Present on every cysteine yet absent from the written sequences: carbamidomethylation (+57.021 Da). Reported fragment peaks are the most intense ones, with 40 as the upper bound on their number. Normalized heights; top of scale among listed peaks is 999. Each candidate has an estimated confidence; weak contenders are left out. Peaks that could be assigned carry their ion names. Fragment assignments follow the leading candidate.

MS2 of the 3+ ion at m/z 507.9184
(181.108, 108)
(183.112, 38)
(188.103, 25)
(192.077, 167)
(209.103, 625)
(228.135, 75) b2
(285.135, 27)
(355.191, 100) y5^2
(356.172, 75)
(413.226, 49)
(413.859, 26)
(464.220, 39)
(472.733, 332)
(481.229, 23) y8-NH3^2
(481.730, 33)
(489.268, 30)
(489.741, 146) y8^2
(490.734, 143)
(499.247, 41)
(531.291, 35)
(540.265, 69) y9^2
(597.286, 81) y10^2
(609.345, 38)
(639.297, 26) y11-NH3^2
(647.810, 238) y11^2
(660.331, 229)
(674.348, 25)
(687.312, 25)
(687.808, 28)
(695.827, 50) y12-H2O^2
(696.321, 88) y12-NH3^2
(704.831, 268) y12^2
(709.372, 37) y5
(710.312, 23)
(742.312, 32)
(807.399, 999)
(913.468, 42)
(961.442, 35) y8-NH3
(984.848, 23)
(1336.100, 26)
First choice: INTNTPGDSQYRR - 0.99
Formula: C62H100N22O23
Calculated monoisotopic mass: 1520.7332 Da
Cleavages seen: 6 of 12
Organism: Chaetomium thermophilum
Residues whose order the peaks leave open: P6-D8, S9-R13

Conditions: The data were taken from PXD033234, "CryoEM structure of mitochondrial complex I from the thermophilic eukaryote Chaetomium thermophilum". Sampled organism(s): Thermochaetoides thermophila. Recorded for this sample: material: purified mitochondrial complex I. Digestion enzyme: trypsin. The mass spectrometer used was Orbitrap Fusion Lumos, with HCD as the fragmentation method.